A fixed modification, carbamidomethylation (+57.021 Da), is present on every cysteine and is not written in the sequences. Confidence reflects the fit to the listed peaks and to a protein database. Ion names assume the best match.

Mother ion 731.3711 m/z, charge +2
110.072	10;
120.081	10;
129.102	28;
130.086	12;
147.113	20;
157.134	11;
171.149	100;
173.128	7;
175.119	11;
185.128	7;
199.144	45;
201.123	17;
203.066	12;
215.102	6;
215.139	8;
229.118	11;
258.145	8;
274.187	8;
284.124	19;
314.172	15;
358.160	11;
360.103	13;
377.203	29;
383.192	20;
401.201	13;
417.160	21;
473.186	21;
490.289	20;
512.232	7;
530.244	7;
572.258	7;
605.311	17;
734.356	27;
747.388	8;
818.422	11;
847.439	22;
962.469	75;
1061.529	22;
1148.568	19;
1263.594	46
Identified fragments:
- 147.113: y1 +K
- 377.203: y3 +TE
- 490.289: y4 +I
- 605.311: y5 +D
- 734.356: y6 +E
- 847.439: y7 +I
- 962.469: y8 +D
- 1061.529: y9 +V
- 1148.568: y10 +S
- 1263.594: y11 +D
- 199.144: b2 +VV
- 314.172: b3 +D
- 401.201: b4 +S
- 129.102: y1-18
- 130.086: y1-17
- 258.145: y2-18
- 383.192: b4-18
- 171.149: a2
- 201.123: int(DI-28)
- 203.066: int(DS)
- 215.102: int(VD)
- 215.139: int(IT)
- 229.118: int(DI)
- 358.160: int(DIE)
- 417.160: int(DSVD)
- 473.186: int(DIED)
ID: VVDSVDIEDITEK (99%)
Modifications: none | Chemical formula: C62H104N14O26 | Theoretical neutral mass: 1460.7246 Da | Intensity explained: 83% | Bond coverage: 10 of 12 | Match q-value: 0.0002 | Stretches of unproven order: T11-E12

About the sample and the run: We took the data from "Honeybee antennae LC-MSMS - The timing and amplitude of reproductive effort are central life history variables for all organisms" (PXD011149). Sampled organism(s): Apis mellifera. Proteolysis was carried out with trypsin. Instrument for these spectra: Q Exactive.